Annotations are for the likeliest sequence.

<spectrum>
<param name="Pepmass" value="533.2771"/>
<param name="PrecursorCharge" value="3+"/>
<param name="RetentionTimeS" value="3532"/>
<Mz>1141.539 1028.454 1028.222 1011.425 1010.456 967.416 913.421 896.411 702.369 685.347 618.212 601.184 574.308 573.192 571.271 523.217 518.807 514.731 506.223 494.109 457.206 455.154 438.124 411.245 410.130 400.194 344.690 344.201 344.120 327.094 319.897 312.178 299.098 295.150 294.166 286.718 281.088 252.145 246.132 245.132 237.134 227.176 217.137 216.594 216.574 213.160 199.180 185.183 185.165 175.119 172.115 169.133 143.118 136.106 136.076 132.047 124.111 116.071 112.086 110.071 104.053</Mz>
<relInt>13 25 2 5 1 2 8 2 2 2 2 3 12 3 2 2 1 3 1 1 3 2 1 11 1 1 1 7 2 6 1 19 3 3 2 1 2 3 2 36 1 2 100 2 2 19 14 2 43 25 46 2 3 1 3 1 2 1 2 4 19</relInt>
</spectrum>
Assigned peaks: 175.119 (y1); 312.178 (y2); 411.245 (y3); 574.308 (y4); 702.369 (y5); 913.421 (y8); 1028.454 (y9); 514.731 (y9++); 1141.539 (y10); 571.271 (y10++); 245.132 (b2); 344.201 (b3); 294.166 (y2-H2O); 295.150 (y2-NH3); 685.347 (y5-NH3); 400.194 (y7-NH3++); 1011.425 (y9-NH3); 506.223 (y9-NH3++); 217.137 (a2); 185.165 (int. IV-CO); 199.180 (int. IL-CO); 213.160 (int. IV); 227.176 (int. IL); 237.134 (int. VH); 327.094 (int. DN[-17.0265]GG); 104.053 (M immonium); 110.071 (H immonium); 112.086 (R-NH3 immonium); 136.076 (Y immonium)
Proposed peptides:
- MIVILDN[-17.0265]GGQYVHR [45%]
- MIVILDNGGQ[-17.0265]YVHR [25%]
Neutral mass: 1596.809 Da

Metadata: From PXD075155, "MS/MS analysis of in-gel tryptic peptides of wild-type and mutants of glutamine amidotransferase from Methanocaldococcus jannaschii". The analysed material came from Methanocaldococcus jannaschii. Sample conditions: material: purified recombinant glutamine amidotransferase, in-gel tryptic peptides; genotype: D110N substitution. Protein digestion was performed with trypsin. The data come from Q Exactive HF.